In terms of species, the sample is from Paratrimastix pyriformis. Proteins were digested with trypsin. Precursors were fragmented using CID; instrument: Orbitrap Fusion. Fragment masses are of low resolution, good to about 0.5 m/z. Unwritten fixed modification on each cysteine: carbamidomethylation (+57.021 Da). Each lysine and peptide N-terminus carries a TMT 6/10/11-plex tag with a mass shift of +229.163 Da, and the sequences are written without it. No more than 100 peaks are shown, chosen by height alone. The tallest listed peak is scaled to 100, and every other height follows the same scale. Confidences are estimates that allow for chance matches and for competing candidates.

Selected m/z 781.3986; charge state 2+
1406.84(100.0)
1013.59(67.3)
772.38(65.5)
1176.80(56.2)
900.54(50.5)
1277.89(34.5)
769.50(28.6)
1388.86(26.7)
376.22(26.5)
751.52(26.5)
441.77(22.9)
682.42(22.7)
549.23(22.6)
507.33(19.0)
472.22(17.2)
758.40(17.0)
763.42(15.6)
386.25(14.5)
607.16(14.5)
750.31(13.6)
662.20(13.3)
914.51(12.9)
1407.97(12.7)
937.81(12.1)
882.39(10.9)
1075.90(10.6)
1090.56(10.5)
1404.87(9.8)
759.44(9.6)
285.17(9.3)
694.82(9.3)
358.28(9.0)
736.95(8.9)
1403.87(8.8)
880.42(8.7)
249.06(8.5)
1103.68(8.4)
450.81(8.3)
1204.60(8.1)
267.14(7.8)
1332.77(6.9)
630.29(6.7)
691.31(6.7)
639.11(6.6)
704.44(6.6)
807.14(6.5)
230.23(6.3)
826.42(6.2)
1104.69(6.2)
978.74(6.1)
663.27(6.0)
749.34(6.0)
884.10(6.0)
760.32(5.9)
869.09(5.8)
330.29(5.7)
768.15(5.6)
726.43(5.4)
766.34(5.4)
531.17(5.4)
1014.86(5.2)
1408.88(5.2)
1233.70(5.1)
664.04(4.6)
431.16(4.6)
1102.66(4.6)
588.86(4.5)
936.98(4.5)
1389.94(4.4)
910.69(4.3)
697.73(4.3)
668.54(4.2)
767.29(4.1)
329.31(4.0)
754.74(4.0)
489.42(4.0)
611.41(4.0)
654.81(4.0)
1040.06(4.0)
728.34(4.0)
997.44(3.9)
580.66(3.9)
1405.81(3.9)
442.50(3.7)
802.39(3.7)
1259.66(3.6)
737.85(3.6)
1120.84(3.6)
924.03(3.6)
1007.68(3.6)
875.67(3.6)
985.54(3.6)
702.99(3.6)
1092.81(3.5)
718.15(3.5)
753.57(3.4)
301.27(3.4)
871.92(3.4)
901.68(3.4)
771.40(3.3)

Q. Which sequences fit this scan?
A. QNPISMLYTEH [99%]

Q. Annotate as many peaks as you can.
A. 267.14 y2-H2O, 285.17 y2, 330.29 a1, 358.28 b1, 386.25 y3, 472.22 b2, 531.17 y4-H2O, 549.23 y4, 662.20 y5, 663.27 y5 isotope, 682.42 b4, 751.52 b5-H2O, 769.50 b5, 772.38 precursor-H2O 2+, 880.42 y7, 882.39 b6-H2O, 900.54 b6, 901.68 b6 isotope, 1013.59 b7, 1090.56 y9, 1176.80 b8, 1204.60 y10, 1259.66 b9-H2O, 1277.89 b9, 1388.86 b10-H2O, 1389.94 b10-H2O isotope, 1406.84 b10, 1407.97 b10 isotope

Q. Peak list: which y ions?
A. y2, y3, y4, y5, y7, y9 and y10.

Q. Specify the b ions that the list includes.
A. b1, b2, b4, b5, b6, b7, b8, b9 and b10.

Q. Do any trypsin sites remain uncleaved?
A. No missed cleavages.

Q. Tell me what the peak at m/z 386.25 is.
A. The ion y3 accounts for m/z 386.25: the last 3 residues (TEH), charge 1+.